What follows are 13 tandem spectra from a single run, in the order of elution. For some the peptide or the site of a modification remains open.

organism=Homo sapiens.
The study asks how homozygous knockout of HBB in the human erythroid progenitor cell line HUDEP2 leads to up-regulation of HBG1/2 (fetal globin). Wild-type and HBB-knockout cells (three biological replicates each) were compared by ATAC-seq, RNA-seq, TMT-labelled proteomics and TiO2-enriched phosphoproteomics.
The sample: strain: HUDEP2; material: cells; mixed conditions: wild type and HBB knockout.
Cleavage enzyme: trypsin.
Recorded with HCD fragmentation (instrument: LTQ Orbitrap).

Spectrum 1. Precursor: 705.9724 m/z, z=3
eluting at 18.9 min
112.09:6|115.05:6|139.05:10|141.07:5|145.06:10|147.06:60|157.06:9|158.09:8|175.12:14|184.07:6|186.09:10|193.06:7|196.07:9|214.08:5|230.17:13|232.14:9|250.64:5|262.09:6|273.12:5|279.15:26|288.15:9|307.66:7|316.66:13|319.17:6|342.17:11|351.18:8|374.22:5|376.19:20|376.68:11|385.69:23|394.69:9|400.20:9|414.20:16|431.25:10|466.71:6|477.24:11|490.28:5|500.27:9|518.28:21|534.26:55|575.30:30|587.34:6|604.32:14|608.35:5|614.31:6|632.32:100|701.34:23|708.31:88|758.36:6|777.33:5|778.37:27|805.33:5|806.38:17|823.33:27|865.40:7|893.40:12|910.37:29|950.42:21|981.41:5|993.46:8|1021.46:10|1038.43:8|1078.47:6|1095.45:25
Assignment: [+229.1629]-SGGSGGC[+71.0371]SGAGGASN[+0.9840]C[+71.0371]GTGSGR
Assignment confidence: very likely, 90%
Marked peaks: {"112.09": "imm. R-NH3", "115.05": "internal-GG", "145.06": "internal-GS", "158.09": "y1-NH3", "175.12": "y1", "186.09": "internal-GAG", "230.17": "tag ion", "232.14": "y2", "262.09": "internal-C[+71.0371]S", "273.12": "internal-SGAG", "319.17": "y3", "374.22": "b2", "376.19": "y4", "431.25": "b3", "477.24": "y5", "490.28": "a4", "500.27": "b4-H2O", "518.28": "b4", "534.26": "y6", "575.30": "b5", "604.32": "a6", "614.31": "b6-H2O", "632.32": "b6", "708.31": "y7", "805.33": "y8-H2O", "823.33": "y8", "865.40": "a8", "893.40": "b8", "910.37": "y9", "950.42": "b9", "981.41": "y10", "993.46": "a10", "1021.46": "b10", "1038.43": "y11", "1095.45": "y12"}

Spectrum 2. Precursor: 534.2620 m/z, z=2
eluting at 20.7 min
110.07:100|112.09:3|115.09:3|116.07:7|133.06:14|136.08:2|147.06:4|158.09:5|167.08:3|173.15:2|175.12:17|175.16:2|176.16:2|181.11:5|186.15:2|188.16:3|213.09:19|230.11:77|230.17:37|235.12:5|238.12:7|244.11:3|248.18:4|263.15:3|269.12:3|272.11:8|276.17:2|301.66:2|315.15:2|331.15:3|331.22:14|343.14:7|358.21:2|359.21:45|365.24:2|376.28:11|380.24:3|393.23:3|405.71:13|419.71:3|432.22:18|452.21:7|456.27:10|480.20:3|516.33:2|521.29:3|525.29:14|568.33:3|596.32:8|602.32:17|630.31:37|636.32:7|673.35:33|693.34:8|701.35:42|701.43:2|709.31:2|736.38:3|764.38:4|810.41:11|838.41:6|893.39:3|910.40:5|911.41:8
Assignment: [+229.1629]-EPC[+71.0371]AHPN
Assignment confidence: toss-up, 60%
Other possibilities: something else (toss-up, 40%)
Marked peaks: {"110.07": "imm. H", "133.06": "y1", "213.09": "y2-NH3", "230.11": "y2", "230.17": "tag ion", "235.12": "internal-HP", "244.11": "internal-PC[+71.0371]-CO", "272.11": "internal-PC[+71.0371]", "331.22": "a1", "343.14": "internal-PC[+71.0371]A", "359.21": "b1", "419.71": "b5(2+)", "456.27": "b2", "480.20": "internal-PC[+71.0371]AH", "602.32": "a3", "630.31": "b3", "673.35": "a4", "701.35": "b4", "709.31": "y6", "810.41": "a5", "838.41": "b5"}

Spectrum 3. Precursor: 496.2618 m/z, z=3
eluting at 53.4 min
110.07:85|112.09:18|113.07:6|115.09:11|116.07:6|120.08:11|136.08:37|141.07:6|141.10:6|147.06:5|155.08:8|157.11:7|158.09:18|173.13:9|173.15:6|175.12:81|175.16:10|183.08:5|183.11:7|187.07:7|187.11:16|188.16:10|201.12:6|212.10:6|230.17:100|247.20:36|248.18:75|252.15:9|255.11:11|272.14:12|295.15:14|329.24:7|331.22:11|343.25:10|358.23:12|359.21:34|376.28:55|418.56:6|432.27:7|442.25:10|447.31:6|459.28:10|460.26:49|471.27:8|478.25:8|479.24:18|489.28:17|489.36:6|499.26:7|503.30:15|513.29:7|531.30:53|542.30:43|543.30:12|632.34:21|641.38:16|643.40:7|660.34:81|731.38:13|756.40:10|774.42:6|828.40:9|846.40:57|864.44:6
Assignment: (+229.16)-ETAEADVAS(-18.01)LNR
Assignment confidence: likely, 70%
Other possibilities: something else (long shot, 30%)
Marked peaks: {"112.09": "imm. R-NH3", "113.07": "internal-AS(-18.01)-CO", "141.07": "internal-AS(-18.01)", "157.11": "y1-H2O", "158.09": "y1-NH3", "175.12": "y1", "183.11": "internal-S(-18.01)L", "187.07": "internal-AD", "230.17": "tag ion", "272.14": "y2-NH3", "331.22": "a1", "359.21": "b1", "432.27": "a2", "442.25": "b2-H2O", "460.26": "b2", "471.27": "y4", "503.30": "a3", "513.29": "b3-H2O", "531.30": "b3", "542.30": "y5", "632.34": "a4", "641.38": "y6", "660.34": "b4", "731.38": "b5", "756.40": "y7", "828.40": "b6-H2O", "846.40": "b6"}

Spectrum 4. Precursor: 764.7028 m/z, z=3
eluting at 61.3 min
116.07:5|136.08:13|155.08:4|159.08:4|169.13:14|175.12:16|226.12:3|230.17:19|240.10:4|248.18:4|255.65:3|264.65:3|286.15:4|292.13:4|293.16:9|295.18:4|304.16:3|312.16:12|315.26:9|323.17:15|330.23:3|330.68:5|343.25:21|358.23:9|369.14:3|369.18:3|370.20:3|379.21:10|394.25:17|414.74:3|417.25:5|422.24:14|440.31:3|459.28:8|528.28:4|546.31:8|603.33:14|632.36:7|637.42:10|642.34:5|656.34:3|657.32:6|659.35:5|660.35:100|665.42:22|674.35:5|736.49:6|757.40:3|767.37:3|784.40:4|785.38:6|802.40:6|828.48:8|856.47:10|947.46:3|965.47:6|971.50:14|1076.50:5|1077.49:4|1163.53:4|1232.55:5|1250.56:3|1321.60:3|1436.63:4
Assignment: not identified

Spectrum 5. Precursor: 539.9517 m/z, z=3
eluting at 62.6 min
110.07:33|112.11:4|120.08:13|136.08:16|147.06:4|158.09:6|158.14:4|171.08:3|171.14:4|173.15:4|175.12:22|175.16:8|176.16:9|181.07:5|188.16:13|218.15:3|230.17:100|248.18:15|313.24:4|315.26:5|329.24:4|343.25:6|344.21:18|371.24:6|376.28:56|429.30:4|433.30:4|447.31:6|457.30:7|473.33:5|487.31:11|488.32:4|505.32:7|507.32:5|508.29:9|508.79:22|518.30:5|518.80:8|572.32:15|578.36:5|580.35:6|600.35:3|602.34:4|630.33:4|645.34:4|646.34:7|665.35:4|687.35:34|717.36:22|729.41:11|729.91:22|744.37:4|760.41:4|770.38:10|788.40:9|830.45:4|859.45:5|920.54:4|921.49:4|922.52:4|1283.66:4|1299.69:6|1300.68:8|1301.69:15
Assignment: (+229.16)-NLDDTIDD(-18.01)EK(+229.16)
Assignment confidence: likely, 80%
Other possibilities: (+229.16)-NLDDTID(-18.01)DEK(+229.16) (long shot, 10%)
The doubt is over which residue is modified.
Marked peaks, assuming the first: {"230.17": "tag ion", "344.21": "b1", "376.28": "y1", "429.30": "a2", "457.30": "b2", "487.31": "y2-H2O", "505.32": "y2", "572.32": "b3", "687.35": "b4", "717.36": "y4", "760.41": "a5", "770.38": "b5-H2O", "788.40": "b5", "830.45": "y5"}

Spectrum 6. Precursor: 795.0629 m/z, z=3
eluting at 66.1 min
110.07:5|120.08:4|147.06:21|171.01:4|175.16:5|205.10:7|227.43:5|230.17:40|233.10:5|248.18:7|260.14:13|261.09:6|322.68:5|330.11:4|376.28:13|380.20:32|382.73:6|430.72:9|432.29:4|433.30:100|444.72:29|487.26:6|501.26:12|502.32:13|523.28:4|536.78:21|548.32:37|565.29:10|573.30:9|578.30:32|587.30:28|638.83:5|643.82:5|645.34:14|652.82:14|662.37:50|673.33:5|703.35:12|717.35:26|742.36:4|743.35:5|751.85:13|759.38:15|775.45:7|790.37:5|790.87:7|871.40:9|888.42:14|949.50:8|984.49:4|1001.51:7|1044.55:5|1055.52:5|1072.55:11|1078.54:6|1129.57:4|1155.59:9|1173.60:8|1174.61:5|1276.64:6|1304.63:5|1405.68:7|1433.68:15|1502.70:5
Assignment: [+229.1629]-EREDEIATMEC[+71.0371]INN[+0.9840]GK[+229.1629] picked at isotope +1
Assignment confidence: very likely, 90%
Marked peaks: {"205.10": "internal-TM-CO", "230.17": "tag ion", "233.10": "internal-TM", "261.09": "internal-ME", "322.68": "b3(2+)", "376.28": "y1", "380.20": "b4(2+)", "433.30": "y2", "444.72": "b5(2+)", "501.26": "b6(2+)", "536.78": "b7(2+)", "548.32": "y3", "578.30": "b8-H2O(2+)", "587.30": "b8(2+)", "643.82": "b9-H2O(2+)", "645.34": "y4-NH3", "652.82": "b9(2+)", "662.37": "y4", "717.35": "b10(2+)", "742.36": "b4-NH3", "759.38": "b4", "775.45": "y5", "871.40": "b5-NH3", "888.42": "b5", "949.50": "y6", "984.49": "b6-NH3", "1001.51": "b6", "1044.55": "a7", "1055.52": "b7-NH3", "1072.55": "b7", "1078.54": "y7", "1155.59": "b8-H2O", "1173.60": "b8", "1276.64": "a9", "1304.63": "b9", "1405.68": "a10", "1433.68": "b10"}

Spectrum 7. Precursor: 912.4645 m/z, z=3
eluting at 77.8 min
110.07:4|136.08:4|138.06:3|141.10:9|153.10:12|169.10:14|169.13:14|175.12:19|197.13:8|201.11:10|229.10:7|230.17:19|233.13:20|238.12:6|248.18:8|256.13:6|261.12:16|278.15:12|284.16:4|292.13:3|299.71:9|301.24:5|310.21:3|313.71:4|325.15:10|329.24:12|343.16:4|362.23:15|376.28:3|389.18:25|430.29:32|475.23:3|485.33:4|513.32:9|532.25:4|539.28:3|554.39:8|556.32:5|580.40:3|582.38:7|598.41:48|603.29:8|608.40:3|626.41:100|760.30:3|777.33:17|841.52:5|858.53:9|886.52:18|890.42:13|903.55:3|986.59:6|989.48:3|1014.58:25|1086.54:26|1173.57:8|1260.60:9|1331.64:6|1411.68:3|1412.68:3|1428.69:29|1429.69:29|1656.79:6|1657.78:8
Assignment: [+229.1629]-VM[+15.9949]TIPYQPMPASSPVIC[+71.0371]AGGQDR picked at isotope +1
Assignment confidence: likely, 80%
Other possibilities: [+229.1629]-VMTIPYQPM[+15.9949]PASSPVIC[+71.0371]AGGQDR picked at isotope +1 (long shot, 5%)
The doubt is over which residue is modified.
Marked peaks, assuming the first: {"136.08": "imm. Y", "175.12": "y1", "230.17": "tag ion", "238.12": "y4(2+)", "256.13": "internal-PAS", "284.16": "internal-SPV", "301.24": "a1", "310.21": "internal-PVI", "329.24": "b1", "343.16": "internal-PASS", "389.18": "internal-PYQ", "475.23": "y4", "513.32": "b3-CH4SO", "532.25": "y5", "539.28": "internal-PASSPV", "603.29": "y6", "626.41": "b4-CH4SO", "760.30": "y7-NH3", "777.33": "y7", "886.52": "b6-CH4SO", "890.42": "y8", "989.48": "y9", "1014.58": "b7-CH4SO", "1086.54": "y10", "1173.57": "y11", "1260.60": "y12", "1331.64": "y13", "1411.68": "y14-NH3", "1412.68": "y14-NH3 isotope", "1428.69": "y14", "1429.69": "y14 isotope", "1656.79": "y16"}

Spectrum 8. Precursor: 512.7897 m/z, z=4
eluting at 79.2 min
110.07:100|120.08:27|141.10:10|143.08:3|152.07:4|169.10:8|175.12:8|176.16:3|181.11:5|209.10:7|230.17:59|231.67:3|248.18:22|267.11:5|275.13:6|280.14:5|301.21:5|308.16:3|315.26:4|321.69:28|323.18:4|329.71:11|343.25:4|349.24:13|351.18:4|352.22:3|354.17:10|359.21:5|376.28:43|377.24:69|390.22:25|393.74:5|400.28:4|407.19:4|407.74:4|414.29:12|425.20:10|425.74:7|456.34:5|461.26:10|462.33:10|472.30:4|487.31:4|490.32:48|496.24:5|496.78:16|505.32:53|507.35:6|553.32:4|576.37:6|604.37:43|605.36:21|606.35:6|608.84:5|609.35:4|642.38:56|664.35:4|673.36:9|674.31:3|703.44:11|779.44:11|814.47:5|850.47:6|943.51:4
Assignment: (+229.16)-FLNVQ(-17.03)ELAAAHHEK(+229.16)
Assignment confidence: likely, 75%
Other possibilities: something else (long shot, 25%)
Marked peaks: {"110.07": "imm. H", "120.08": "imm. F", "143.08": "internal-AA", "181.11": "internal-AH-CO", "209.10": "internal-AH", "230.17": "tag ion", "267.11": "internal-HE", "275.13": "internal-HH", "280.14": "internal-AAH", "321.69": "y3(2+)", "349.24": "a1", "351.18": "internal-AAAH", "354.17": "internal-Q(-17.03)EL", "376.28": "y1", "377.24": "b1", "390.22": "y4(2+)", "425.20": "internal-Q(-17.03)ELA", "425.74": "y5(2+)", "461.26": "y6(2+)", "462.33": "a2", "487.31": "y2-H2O", "490.32": "b2", "496.78": "y7(2+)", "505.32": "y2", "553.32": "y8(2+)", "576.37": "a3", "604.37": "b3", "608.84": "y9-H2O(2+)", "642.38": "y3", "664.35": "y10-H2O(2+)", "673.36": "y10(2+)", "703.44": "b4", "779.44": "y4", "814.47": "b5", "850.47": "y5", "943.51": "b6"}

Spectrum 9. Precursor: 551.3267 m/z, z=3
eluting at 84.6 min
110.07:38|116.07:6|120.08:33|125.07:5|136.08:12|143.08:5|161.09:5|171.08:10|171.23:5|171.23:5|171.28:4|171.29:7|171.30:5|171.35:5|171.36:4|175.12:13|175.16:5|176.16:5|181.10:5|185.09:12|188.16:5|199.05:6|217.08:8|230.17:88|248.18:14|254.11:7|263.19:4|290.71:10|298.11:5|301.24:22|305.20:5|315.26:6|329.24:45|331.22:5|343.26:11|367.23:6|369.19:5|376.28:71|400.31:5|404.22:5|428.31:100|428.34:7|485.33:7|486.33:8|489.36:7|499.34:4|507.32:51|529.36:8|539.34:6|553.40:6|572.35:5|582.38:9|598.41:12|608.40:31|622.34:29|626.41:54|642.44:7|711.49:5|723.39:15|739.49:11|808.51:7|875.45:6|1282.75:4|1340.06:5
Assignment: (+229.16)-VVPTLSTTDMK(+229.16) picked at isotope +2
Assignment confidence: near certain, 99%
Mods: a TMT 6/10/11-plex tag on the N-terminus and a TMT 6/10/11-plex tag on K11
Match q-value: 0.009
Marked peaks: {"217.08": "internal-TD", "230.17": "tag ion", "301.24": "a1", "329.24": "b1", "376.28": "y1", "400.31": "a2", "428.31": "b2", "507.32": "y2", "598.41": "a4", "608.40": "b4-H2O", "622.34": "y3", "626.41": "b4", "723.39": "y4", "739.49": "b5", "808.51": "b6-H2O"}

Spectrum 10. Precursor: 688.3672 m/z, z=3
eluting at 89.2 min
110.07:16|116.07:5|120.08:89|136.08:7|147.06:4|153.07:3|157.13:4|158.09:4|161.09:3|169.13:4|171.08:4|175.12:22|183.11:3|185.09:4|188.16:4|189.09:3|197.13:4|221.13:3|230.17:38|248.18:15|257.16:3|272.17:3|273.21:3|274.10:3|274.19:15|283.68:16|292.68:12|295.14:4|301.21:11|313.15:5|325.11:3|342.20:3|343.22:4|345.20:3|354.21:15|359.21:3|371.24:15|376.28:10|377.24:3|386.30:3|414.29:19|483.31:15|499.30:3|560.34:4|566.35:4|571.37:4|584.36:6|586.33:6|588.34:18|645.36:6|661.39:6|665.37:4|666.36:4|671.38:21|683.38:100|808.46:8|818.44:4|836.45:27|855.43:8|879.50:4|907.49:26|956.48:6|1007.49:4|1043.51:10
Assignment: [+229.1629]-ALC[+71.0371]TFALSTGDPSQPVR
Assignment confidence: very likely, 90%
Marked peaks: {"120.08": "imm. F", "158.09": "y1-NH3", "161.09": "internal-ST-CO", "169.13": "internal-PV-CO", "171.08": "internal-ST-H2O", "175.12": "y1", "185.09": "internal-PS", "189.09": "internal-ST", "197.13": "internal-PV", "230.17": "tag ion", "257.16": "y2-NH3", "273.21": "a1", "274.10": "internal-TGD", "274.19": "y2", "295.14": "internal-PSQ-H2O", "301.21": "b1", "313.15": "internal-PSQ", "342.20": "y6(2+)", "354.21": "y3-NH3", "371.24": "y3", "386.30": "a2", "414.29": "b2", "499.30": "y4", "560.34": "a3", "586.33": "y5", "588.34": "b3", "665.37": "y6-H2O", "666.36": "y6-NH3", "671.38": "b4-H2O", "683.38": "y6", "808.46": "a5", "818.44": "b5-H2O", "836.45": "b5", "855.43": "y8", "879.50": "a6", "907.49": "b6", "956.48": "y9", "1043.51": "y10"}

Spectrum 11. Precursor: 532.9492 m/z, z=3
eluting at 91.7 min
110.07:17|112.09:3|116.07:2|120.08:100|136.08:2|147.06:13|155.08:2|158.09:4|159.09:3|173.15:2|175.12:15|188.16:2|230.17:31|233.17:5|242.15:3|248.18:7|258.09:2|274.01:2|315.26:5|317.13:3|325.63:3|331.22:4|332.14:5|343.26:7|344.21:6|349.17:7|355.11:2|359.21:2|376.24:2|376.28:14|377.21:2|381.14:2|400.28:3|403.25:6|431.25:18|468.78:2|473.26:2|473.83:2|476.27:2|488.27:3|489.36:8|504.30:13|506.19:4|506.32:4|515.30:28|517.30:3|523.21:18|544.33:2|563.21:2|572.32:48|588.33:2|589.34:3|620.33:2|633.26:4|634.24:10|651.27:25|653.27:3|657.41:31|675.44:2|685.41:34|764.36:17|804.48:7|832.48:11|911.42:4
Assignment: [+229.1629]-LGDGLFLQC[+71.0371]C[+71.0371]R picked at isotope +1
Assignment confidence: very likely, 90%
Marked peaks: {"112.09": "imm. R-NH3", "120.08": "imm. F", "158.09": "y1-NH3", "175.12": "y1", "230.17": "tag ion", "242.15": "internal-LQ", "315.26": "a1", "332.14": "y2-NH3", "343.26": "b1", "349.17": "y2", "400.28": "b2", "506.19": "y3-NH3", "515.30": "b3", "523.21": "y3", "544.33": "a4", "572.32": "b4", "633.26": "y4-H2O", "634.24": "y4-NH3", "651.27": "y4", "657.41": "a5", "685.41": "b5", "764.36": "y5", "804.48": "a6", "832.48": "b6", "911.42": "y6"}

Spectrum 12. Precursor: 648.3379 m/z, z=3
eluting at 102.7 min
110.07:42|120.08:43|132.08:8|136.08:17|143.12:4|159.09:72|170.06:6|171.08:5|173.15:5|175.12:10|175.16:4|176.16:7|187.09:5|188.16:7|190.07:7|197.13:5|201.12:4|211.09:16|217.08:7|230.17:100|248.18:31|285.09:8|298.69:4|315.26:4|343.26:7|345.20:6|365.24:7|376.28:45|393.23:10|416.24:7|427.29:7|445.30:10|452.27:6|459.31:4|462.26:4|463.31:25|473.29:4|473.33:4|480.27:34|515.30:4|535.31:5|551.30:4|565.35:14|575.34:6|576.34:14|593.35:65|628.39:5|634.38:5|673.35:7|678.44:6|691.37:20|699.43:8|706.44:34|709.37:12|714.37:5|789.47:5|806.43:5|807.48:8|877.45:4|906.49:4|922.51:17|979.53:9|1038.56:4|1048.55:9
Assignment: no confident match

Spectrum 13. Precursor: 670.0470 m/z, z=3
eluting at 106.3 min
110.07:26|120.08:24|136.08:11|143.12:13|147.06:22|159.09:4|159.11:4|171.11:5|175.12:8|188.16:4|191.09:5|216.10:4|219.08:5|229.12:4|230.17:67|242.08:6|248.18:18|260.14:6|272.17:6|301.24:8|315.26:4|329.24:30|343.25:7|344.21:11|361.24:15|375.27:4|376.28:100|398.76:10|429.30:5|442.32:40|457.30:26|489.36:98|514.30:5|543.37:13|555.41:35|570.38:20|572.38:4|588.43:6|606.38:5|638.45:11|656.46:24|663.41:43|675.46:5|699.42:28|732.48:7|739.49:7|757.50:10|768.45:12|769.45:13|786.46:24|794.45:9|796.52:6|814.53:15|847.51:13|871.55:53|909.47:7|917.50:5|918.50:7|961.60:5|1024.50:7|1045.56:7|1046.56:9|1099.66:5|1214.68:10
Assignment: [+229.1629]-VILTTGGIDDMC[+71.0371]LK[+229.1629]
Assignment confidence: very likely, 90%
Marked peaks: {"143.12": "internal-GI-CO", "171.11": "internal-GI", "216.10": "internal-TGG", "229.12": "internal-ID", "230.17": "tag ion", "301.24": "a1", "329.24": "b1", "376.28": "y1", "442.32": "b2", "489.36": "y2", "555.41": "b3", "638.45": "b4-H2O", "656.46": "b4", "663.41": "y3", "739.49": "b5-H2O", "757.50": "b5", "794.45": "y4", "796.52": "b6-H2O", "814.53": "b6", "871.55": "b7", "909.47": "y5", "1024.50": "y6", "1099.66": "b9", "1214.68": "b10"}